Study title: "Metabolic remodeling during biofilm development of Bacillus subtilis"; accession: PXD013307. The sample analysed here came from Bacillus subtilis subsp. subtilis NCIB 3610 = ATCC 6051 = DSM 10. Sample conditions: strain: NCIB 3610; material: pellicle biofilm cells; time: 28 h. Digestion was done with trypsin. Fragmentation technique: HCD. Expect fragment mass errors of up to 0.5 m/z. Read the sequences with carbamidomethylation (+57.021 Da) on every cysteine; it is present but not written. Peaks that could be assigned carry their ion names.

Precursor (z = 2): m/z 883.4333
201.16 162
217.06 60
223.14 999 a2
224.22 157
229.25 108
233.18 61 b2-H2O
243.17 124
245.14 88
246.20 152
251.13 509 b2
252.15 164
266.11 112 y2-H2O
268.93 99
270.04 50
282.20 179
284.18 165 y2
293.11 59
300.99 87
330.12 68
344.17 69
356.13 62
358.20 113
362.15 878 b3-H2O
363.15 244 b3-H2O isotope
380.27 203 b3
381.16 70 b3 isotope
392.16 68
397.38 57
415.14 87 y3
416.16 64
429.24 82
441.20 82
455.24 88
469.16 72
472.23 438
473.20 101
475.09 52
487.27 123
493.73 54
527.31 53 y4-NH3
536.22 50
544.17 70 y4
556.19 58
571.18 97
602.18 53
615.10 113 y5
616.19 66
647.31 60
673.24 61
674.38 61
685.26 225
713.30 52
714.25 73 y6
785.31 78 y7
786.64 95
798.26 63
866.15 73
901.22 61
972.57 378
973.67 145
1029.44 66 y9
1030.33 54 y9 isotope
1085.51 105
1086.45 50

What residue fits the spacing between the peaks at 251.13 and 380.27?
The spacing comes out at 129.14. That corresponds to glutamate (E), residue mass 129.04.

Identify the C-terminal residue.
Lysine, symbol K.

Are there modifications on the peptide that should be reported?
No, none.

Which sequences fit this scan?
HIEPFIEDAVAEMHK
Match confidence: 99%